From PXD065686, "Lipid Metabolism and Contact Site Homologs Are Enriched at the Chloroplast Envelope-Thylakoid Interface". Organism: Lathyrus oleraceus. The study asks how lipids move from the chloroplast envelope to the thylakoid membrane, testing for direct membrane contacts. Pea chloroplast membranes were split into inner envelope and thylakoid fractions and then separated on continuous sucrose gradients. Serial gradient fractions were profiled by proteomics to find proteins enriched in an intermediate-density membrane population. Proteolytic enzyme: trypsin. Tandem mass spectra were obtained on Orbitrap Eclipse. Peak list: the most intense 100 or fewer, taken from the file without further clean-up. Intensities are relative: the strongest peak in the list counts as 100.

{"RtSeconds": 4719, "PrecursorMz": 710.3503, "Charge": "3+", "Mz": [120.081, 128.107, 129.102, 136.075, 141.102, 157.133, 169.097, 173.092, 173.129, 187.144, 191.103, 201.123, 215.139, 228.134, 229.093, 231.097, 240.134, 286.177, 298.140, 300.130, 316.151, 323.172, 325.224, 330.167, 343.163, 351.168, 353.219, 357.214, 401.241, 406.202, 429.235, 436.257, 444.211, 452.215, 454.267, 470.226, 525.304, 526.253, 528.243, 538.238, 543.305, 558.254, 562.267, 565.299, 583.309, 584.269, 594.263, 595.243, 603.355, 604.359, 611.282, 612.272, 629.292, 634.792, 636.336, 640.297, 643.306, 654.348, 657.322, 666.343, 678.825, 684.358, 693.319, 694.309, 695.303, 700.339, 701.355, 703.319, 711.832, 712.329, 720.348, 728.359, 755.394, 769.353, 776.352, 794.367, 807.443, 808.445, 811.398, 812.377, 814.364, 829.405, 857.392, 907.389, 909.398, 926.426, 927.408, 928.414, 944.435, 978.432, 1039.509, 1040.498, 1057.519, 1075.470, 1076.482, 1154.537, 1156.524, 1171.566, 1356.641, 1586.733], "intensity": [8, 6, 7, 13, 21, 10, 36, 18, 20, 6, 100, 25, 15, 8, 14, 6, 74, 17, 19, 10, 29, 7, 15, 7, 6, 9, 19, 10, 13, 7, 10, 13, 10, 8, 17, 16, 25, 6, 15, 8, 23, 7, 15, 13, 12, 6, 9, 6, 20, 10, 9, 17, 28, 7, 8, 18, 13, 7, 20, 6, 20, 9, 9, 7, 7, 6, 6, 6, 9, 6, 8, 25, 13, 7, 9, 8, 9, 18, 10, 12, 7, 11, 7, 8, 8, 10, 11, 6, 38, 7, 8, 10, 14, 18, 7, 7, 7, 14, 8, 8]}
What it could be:
* VTDLNNATDLNNATEPAALTA	high
Modified residues: none
Molecular formula: C88H145N25O36
Error: +0.3 ppm
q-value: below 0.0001
Protein: Biotin carboxylase (KIW84_070615, A0A9D4VGS8)
Residues: 534-554
Species: Pisum sativum
Residues whose order the peaks leave open: V1-T2, N12-A13, T14-E15, P16-L19, T20-A21
Labelled peaks: y2 191.10, int. PAA 240.13, b9 944.44, int. PA 169.10, b3 316.15, b2 201.12, y6-H2O 525.30, b7 728.36, int. PA-CO 141.10, a2 173.13, b6 657.32, int. PAAL 353.22, b3-H2O 298.14, b6-NH3 640.30, y2-H2O 173.09, y3-H2O 286.18, int. PAALT 454.27, int. LT 215.14, int. NN 229.09, b10 1057.52, b11 1171.57, y8-H2O 755.39, a4 401.24, b8-NH3 812.38, b9-NH3 927.41, b8 829.41, b10-NH3 1040.50, y4-H2O 357.21, b8-H2O 811.40, int. TDLN 444.21, b9-H2O 926.43, b4 429.24, int. NNA 300.13, int. LN 228.13, b13 1356.64, b15 1586.73, b10-H2O 1039.51, b11-NH3 1154.54, int. TDL 330.17, y7-H2O 654.35, b9-NH3+i 928.41, int. TE 231.10, b5-NH3 526.25, int. LT-CO 187.14, int. DLN 343.16